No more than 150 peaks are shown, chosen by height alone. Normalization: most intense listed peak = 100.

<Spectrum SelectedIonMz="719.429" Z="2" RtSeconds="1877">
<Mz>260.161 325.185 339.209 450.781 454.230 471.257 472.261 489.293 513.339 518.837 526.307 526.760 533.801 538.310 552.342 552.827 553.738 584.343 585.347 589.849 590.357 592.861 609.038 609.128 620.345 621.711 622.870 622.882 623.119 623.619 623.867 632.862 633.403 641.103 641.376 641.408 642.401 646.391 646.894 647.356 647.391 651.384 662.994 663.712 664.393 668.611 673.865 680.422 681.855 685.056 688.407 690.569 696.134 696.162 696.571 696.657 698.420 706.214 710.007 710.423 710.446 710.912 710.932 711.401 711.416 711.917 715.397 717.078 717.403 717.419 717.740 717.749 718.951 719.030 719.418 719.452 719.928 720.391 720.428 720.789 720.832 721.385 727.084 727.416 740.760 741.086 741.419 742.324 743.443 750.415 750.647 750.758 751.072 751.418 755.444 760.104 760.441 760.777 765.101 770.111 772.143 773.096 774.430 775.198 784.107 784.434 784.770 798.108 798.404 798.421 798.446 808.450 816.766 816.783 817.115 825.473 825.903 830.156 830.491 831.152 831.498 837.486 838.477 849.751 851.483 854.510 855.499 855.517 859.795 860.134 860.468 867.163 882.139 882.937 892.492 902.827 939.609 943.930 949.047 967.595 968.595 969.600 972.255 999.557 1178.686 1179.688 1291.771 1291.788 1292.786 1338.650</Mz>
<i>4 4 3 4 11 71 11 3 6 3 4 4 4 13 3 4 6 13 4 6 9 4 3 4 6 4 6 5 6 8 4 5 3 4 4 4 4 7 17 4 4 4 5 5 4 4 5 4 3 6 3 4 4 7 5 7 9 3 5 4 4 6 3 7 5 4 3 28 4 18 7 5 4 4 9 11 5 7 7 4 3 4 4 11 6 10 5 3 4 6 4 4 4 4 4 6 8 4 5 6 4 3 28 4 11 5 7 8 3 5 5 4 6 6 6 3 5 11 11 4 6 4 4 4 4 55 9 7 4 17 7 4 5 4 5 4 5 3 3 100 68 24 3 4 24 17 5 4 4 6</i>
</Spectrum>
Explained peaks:
- y2 +IQ, 260.161
- y4 +PN, 471.257
- y5 +L, 584.343
- b5, 513.339
- b7 +QG, 698.420
- b8 +G, 755.444
- b9 +V, 854.510
- b10 +L, 967.595
- b12 +PN, 1178.686
- b12++, 589.849
- b13 +I, 1291.771
- b13++, 646.391
- y4-NH3, 454.230
- b9-NH3, 837.486
- precursor-H2O++, 710.423
- precursor-NH3++, 710.912
- LPN internal, 325.185
- y4 iso1, 472.261
- y5 iso1, 585.347
- precursor-NH3++ iso1, 711.416
- precursor-NH3++ iso2, 711.917
- b9 iso1, 855.517
- b10 iso1, 968.595
- b10 iso2, 969.600
- b12 iso1, 1179.688
Candidate: KVTIAQGGVLPNIQ
Probability: 99%
Explained intensity: 40% | Order not fixed by the main ion series: K1-A5, Q6-G7, P11-N12

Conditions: The sample analysed here came from Mus musculus. Recorded for this sample: material: liver; extract: endogenous peptide extract. No protease was added before measurement. The mass spectrometer used for acquisition was timsTOF HT.